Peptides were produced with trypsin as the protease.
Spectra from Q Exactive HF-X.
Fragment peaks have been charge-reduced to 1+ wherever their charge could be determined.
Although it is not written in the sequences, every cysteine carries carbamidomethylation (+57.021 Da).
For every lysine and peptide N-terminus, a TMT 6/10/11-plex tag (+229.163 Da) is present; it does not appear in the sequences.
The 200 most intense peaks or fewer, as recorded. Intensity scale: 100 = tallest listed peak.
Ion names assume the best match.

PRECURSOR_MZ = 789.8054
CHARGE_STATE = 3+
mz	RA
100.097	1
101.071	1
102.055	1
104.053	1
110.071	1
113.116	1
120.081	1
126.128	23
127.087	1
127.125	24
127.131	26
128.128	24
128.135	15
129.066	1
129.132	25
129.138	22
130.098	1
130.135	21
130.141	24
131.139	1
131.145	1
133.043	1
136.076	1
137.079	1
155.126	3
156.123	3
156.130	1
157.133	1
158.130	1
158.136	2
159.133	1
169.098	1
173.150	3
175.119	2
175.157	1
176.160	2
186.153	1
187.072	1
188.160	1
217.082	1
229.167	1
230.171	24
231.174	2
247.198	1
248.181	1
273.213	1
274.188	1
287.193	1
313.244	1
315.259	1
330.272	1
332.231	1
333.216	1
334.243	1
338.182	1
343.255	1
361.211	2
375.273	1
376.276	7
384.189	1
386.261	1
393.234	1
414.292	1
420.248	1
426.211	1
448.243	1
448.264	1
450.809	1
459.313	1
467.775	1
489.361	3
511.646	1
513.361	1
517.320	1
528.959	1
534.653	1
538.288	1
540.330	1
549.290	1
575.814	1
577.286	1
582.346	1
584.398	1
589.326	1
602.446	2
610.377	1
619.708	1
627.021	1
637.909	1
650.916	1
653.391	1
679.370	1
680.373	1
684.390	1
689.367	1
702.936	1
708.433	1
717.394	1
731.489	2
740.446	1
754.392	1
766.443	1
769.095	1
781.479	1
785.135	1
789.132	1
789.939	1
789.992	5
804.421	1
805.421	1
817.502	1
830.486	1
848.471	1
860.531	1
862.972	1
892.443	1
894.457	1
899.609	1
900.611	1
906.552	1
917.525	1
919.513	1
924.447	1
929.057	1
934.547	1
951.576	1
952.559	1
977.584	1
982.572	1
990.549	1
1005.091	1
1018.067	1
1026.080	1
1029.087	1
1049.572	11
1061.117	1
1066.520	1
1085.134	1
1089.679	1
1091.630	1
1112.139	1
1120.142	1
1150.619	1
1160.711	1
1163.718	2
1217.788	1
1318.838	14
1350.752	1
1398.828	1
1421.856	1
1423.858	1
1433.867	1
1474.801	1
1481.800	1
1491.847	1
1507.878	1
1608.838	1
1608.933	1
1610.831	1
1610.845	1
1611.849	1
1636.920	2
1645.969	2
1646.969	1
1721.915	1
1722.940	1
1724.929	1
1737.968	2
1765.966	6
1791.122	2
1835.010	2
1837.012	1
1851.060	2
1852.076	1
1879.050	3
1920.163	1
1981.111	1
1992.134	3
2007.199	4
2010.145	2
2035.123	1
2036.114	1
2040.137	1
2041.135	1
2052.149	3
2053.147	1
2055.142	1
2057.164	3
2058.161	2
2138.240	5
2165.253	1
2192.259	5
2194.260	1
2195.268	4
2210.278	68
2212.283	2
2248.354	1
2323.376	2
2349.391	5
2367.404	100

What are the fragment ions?
376.276 -> y1+ | 489.361 -> y2+ | 602.446 -> y3+ | 731.489 -> y4+ | 860.531 -> y5+ | 1217.788 -> y6+ | 1318.838 -> y7+ | 1433.867 -> y8+ | 1791.122 -> y9+ | 1920.163 -> y10+ | 2007.199 -> y11+ | 361.211 -> b1+ | 448.243 -> b2+ | 577.286 -> b3+ | 934.547 -> b4+ | 467.775 -> b4++ | 1049.572 -> b5+ | 1150.619 -> b6+ | 575.814 -> b6++ | 1507.878 -> b7+ | 1636.920 -> b8+ | 1765.966 -> b9+ | 1879.050 -> b10+ | 1992.134 -> b11+ | 650.916 -> y7-H2O++ | 708.433 -> y8-H2O++ | 951.576 -> y10-H2O++ | 917.525 -> b4-NH3+ | 333.216 -> a1+ | 420.248 -> a2+ | 549.290 -> a3+ | 906.552 -> a4+ | 1608.933 -> a8+ | 1737.968 -> a9+ | 1851.060 -> a10+ | 2367.404 -> prec+ | 689.367 -> int. SEKD | 717.394 -> int. TKEE | 102.055 -> E immonium | 104.053 -> M immonium | 230.171 -> tag ion | 126.128 -> tag reporter | 127.125 -> tag reporter | 127.131 -> tag reporter | 128.128 -> tag reporter | 128.135 -> tag reporter | 129.132 -> tag reporter | 129.138 -> tag reporter | 130.135 -> tag reporter | 130.141 -> tag reporter | 131.139 -> tag reporter | 131.145 -> tag reporter | 231.174 -> tag ion M+1 | 1852.076 -> a10+ M+1

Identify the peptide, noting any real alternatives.
MSEKDTKEEILK [99%]

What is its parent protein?
Centrin-1 (CETN1, Q12798), residues 97 to 108; it is shared, with other genes numbering 1.

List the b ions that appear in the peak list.
b1, b2, b3, b4, b5, b6, b7, b8, b9, b10 and b11.